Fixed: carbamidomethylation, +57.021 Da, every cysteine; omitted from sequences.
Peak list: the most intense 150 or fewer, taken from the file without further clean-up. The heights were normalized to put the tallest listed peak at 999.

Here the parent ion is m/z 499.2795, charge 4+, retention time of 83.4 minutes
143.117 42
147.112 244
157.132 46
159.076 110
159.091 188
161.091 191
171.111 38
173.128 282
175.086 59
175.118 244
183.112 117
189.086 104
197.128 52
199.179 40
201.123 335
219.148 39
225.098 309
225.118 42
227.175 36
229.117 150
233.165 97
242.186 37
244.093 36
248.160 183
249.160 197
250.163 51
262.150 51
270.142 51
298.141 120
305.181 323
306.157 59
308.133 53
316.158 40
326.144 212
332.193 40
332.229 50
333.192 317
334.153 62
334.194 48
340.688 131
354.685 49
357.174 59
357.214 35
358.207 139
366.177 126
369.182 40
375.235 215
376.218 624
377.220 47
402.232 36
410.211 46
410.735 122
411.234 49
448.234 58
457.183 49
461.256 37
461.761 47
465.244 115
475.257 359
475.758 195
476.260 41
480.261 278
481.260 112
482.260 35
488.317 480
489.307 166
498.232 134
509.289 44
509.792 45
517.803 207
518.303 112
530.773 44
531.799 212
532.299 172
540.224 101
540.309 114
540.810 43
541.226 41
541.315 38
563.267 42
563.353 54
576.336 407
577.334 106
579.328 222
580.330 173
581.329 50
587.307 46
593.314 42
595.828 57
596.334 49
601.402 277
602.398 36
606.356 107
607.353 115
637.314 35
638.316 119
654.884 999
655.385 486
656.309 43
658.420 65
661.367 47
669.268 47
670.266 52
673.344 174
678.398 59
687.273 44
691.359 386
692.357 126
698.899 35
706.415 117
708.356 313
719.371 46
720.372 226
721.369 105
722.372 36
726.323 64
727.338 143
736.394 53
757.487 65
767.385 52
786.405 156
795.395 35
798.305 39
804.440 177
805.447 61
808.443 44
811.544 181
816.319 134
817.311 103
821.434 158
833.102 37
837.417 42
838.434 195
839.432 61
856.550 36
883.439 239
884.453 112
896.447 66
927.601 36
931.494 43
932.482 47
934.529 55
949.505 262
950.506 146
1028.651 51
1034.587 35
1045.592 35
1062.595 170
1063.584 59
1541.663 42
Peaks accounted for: 147.112 y1 +K, 248.160 y2 +T, 305.181 y3 +G, 376.218 y4 +A, 489.307 y5 +L, 576.336 y6 +S, 691.359 y7 +D, 804.440 y8 +L, 1045.592 y10 +LQ, 242.186 b2 +LK, 357.214 b3 +D, 607.353 b5 +LH, 706.415 b6 +V, 410.735 b7 2+ +N, 949.505 b8 +E, 475.257 b8 2+, 1062.595 b9 +L, 531.799 b9 2+, 595.828 b10 2+ +Q, 358.207 y4-H2O, 673.344 y7-H2O, 931.494 b8-H2O, 932.482 b8-NH3, 587.307 b10-NH3 2+, 357.174 NEL internal, 366.177 DLH internal, 465.244 DLHV internal, 377.220 y4 isotope, 411.234 b7 2+ isotope, 475.758 b8 2+ isotope, 476.260 b8 2+ 2nd isotope, 532.299 b9 2+ isotope, 577.334 y6 isotope, 596.334 b10 2+ isotope, 692.357 y7 isotope, 805.447 y8 isotope, 950.506 b8 isotope
Match: LKDLHVNELQLDSLAGTK, probability 0.99
Modifications: none | Formula: C87H148N24O29 | Mass error: +2.2 ppm | Bonds covered: 15 of 17 | Protein: FAS1 domain-containing protein (MEDL_61382, A0A8S3V683) | Protein positions: 100-117 | Protein's organism: Mytilus edulis | Stretches of unproven order: L1-K2, L4-H5

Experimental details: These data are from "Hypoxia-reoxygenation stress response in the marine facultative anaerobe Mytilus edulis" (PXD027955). Organism of origin: Mytilus edulis. Sample conditions: material: digestive gland mitochondria; extract: phosphoprotein enrichment; treatment: hypoxia-reoxygenation (10 min anoxia, 15 min reoxygenation). The enzyme used for digestion was trypsin. Note that the instrument was Q Exactive.